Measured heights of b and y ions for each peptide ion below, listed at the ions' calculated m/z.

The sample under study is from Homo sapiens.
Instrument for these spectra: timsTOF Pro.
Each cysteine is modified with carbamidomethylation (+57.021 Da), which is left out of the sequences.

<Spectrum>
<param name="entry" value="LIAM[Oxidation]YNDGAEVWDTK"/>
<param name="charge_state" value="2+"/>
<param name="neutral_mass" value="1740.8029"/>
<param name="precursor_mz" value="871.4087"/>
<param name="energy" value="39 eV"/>
<mz_values>248.160 298.213 363.187 445.248 549.267 648.335 722.354 777.378 837.381 848.415 905.436 965.440 1020.463 1094.482 1134.506 1297.570 1379.630 1444.605 1494.657</mz_values>
<intensity_values>25.0 37.5 100.0 65.1 27.6 39.5 31.6 32.2 44.1 31.6 40.1 17.8 30.9 29.6 20.4 7.2 27.6 6.6 7.2</intensity_values>
<assignment>"y2" "b3" "y3" "b4" "y4" "y5" "b6" "y6" "b7" "y7" "y8" "b9" "y9" "b10" "y10" "y11" "b12" "y12" "b13"</assignment>
</Spectrum>

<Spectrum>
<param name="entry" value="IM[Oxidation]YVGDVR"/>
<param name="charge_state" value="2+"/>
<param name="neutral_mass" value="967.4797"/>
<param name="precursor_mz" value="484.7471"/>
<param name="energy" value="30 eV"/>
<mz_values>261.127 274.187 424.190 446.236 545.304 708.367 855.403</mz_values>
<intensity_values>27.9 56.2 23.3 12.0 27.2 100.0 9.5</intensity_values>
<assignment>"b2" "y2" "b3" "y4" "y5" "y6" "y7"</assignment>
</Spectrum>

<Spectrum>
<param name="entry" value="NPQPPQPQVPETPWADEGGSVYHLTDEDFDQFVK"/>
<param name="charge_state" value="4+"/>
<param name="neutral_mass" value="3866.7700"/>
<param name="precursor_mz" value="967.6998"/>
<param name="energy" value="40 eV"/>
<mz_values>340.162 534.267 662.326 828.881 887.437 950.442 978.952 986.505 1043.474 1136.506 1278.072 1356.632 1441.643 1603.733</mz_values>
<intensity_values>89.7 32.1 92.3 26.9 75.6 14.1 68.0 85.9 12.8 100.0 25.6 16.7 85.9 50.0</intensity_values>
<assignment>"b3" "b5" "b6" "y13 2+" "b8" "y16 2+" "y17 2+" "b9" "y18 2+" "y20 2+" "y22 2+" "y11" "y25 2+" "y28 2+"</assignment>
</Spectrum>

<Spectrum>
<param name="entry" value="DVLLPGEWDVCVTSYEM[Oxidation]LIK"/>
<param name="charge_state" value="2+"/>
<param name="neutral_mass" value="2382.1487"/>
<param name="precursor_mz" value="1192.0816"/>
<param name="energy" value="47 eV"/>
<mz_values>215.103 328.187 441.271 520.316 538.324 595.345 649.359 724.388 812.422 899.454 910.467 1000.502 1025.494 1099.570 1124.562 1259.601 1284.593 1473.696 1484.709</mz_values>
<intensity_values>53.9 100.0 93.1 63.5 52.2 59.1 24.4 33.0 13.0 33.0 40.9 39.1 41.7 17.4 37.4 38.3 36.5 19.1 12.2</intensity_values>
<assignment>"b2" "b3" "b4" "y4" "b5" "b6" "y5" "b7" "y6" "y7" "b8" "y8" "b9" "y9" "b10" "y10" "b11" "y12" "b13"</assignment>
</Spectrum>

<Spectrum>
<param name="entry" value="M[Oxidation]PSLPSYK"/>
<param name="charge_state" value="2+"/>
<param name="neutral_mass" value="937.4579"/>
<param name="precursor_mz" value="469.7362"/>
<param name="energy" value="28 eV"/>
<mz_values>245.095 397.208 445.212 494.261 607.345 629.296 694.377 791.430</mz_values>
<intensity_values>46.2 98.9 72.0 100.0 30.1 16.1 44.1 48.4</intensity_values>
<assignment>"b2" "y3" "b4" "y4" "y5" "b6" "y6" "y7"</assignment>
</Spectrum>

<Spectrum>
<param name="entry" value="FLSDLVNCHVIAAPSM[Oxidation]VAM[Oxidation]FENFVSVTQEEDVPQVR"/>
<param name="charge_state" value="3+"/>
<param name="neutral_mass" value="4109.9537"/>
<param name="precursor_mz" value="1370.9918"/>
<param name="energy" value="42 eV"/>
<mz_values>402.246 499.299 576.303 598.367 675.371 713.394 816.915 842.437 971.479 971.482 1011.992 1085.510 1099.538 1170.562 1183.055 1185.572 1200.585 1299.654 1336.123 1363.145 1369.693 1371.641 1386.686 1406.661 1440.730 1456.195</mz_values>
<intensity_values>29.6 100.0 31.5 19.4 23.3 30.6 18.0 16.0 34.5 35.4 30.1 22.8 10.7 35.0 21.9 27.7 35.0 10.7 17.0 21.9 35.9 39.3 34.0 12.6 5.3 22.3</intensity_values>
<assignment>"y3" "y4" "b5" "y5" "b6" "y6" "y14 2+" "y7" "y8" "b18 2+" "y17 2+" "y18 2+" "y9" "y20 2+" "b21 2+" "b10" "y10" "y11" "y23 2+" "b24 2+" "b12" "y24 2+" "y12" "b25 2+" "b13" "b26 2+"</assignment>
</Spectrum>

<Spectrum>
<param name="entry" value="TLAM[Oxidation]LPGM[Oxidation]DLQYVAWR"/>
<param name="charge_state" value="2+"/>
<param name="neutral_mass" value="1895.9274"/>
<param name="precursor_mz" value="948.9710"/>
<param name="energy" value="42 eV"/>
<mz_values>286.176 361.198 432.235 433.212 531.304 546.296 643.348 694.367 700.370 822.426 847.405 935.510 1050.537 1075.516 1254.594 1351.646 1465.707</mz_values>
<intensity_values>54.8 60.3 100.0 74.0 26.0 63.0 37.0 78.1 27.4 19.9 14.4 22.6 33.6 25.3 17.8 34.9 11.6</intensity_values>
<assignment>"b3" "y2" "y3" "b4" "y4" "b5" "b6" "y5" "b7" "y6" "b8" "y7" "y8" "b10" "y10" "y11" "b13"</assignment>
</Spectrum>

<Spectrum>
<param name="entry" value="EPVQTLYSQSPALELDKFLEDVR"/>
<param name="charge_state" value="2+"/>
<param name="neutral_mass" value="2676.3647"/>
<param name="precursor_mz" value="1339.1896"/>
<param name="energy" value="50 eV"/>
<mz_values>274.187 389.214 555.277 778.409 831.425 906.504 1263.658</mz_values>
<intensity_values>68.8 38.7 100.0 23.7 39.8 49.5 31.2</intensity_values>
<assignment>"y2" "y3" "b5" "y6" "b7" "y7" "y10"</assignment>
</Spectrum>

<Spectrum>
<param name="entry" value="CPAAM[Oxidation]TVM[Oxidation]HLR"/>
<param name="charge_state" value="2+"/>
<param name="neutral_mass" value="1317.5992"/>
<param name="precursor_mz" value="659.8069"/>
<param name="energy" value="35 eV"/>
<mz_values>329.128 400.165 425.262 547.200 572.297 671.366 772.413 919.449 990.486 1061.523</mz_values>
<intensity_values>100.0 36.4 56.1 71.2 57.6 72.7 16.7 33.3 59.1 42.4</intensity_values>
<assignment>"b3" "b4" "y3" "b5" "y4" "y5" "y6" "y7" "y8" "y9"</assignment>
</Spectrum>